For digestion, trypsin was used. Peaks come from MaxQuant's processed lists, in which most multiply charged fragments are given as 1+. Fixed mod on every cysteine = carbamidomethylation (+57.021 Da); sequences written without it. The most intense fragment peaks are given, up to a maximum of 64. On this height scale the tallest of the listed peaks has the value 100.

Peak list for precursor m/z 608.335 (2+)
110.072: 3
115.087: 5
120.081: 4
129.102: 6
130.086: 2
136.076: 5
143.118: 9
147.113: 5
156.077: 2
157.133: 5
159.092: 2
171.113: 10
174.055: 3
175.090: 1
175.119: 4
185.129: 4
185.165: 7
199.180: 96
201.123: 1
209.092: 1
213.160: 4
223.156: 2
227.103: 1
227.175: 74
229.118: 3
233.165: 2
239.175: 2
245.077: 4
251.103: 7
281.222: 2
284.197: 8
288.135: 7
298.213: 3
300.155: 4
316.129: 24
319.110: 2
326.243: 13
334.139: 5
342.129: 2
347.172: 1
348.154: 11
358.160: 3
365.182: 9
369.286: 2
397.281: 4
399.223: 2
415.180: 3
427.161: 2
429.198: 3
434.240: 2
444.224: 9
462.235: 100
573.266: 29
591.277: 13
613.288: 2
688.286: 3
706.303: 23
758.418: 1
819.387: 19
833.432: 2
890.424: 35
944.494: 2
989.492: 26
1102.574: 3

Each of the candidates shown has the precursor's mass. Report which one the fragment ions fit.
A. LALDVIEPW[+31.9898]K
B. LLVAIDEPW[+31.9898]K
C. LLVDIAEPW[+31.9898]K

Selected: B, LLVAIDEPW[+31.9898]K. The number of matched b and y ions is 7 for A, 12 for B and 9 for C.

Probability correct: 0.90
Fragment annotation: 147.11: y1+, 365.18: y2+, 462.24: y3+, 591.28: y4+, 706.30: y5+, 819.39: y6+, 890.42: y7+, 989.49: y8+, 1102.57: y9+, 227.18: b2+, 326.24: b3+, 397.28: b4+, 129.10: y1-H2O+, 130.09: y1-NH3+, 347.17: y2-H2O+, 348.15: y2-NH3+, 444.22: y3-H2O+, 573.27: y4-H2O+, 199.18: a2+, 369.29: a4+, 143.12: int(VA-CO), 157.13: int(AI-CO), 171.11: int(VA), 185.13: int(AI), 185.17: int(LV-CO), 201.12: int(ID-CO), 209.09: int(EP-H2O), 213.16: int(LV), 227.10: int(EP), 229.12: int(ID), 245.08: int(DE), 284.20: int(LVA), 288.14: int(PW[+31.9898]-CO), 300.16: int(AID), 316.13: int(PW[+31.9898]), 342.13: int(DEP), 358.16: int(IDE), 399.22: int(VAID), 429.20: int(AIDE), 159.09: imm W